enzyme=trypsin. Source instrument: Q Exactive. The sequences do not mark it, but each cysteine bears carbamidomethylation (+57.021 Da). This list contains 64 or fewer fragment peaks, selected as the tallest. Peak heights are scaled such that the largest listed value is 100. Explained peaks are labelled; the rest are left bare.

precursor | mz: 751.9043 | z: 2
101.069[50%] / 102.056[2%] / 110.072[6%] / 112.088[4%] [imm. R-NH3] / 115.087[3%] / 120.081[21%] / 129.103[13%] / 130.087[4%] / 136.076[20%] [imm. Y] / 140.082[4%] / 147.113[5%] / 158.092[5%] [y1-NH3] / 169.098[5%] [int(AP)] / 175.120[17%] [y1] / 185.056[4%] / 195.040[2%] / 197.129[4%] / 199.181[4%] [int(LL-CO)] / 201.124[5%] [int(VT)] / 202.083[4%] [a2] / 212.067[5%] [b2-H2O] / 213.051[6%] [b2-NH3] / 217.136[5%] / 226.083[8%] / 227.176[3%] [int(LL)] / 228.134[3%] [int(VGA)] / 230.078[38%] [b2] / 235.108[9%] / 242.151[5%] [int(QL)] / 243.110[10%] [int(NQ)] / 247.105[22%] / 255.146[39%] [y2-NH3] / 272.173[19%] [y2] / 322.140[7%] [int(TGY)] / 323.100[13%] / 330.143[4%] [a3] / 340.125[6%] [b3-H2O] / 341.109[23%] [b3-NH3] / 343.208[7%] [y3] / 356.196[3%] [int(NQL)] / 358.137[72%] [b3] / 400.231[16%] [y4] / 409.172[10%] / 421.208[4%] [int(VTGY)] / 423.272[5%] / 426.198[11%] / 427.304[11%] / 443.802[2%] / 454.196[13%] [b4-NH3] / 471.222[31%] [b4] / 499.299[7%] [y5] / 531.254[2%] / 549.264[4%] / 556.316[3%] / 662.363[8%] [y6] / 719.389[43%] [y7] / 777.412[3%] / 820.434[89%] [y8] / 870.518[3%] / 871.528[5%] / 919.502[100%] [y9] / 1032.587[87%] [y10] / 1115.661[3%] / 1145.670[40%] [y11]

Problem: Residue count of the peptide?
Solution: The peptide is 14 residues long.

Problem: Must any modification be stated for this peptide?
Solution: No.

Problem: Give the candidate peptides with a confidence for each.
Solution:
* DNQLLVTGYVGAPR | very strong, 99%

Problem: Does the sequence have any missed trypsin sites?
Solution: No.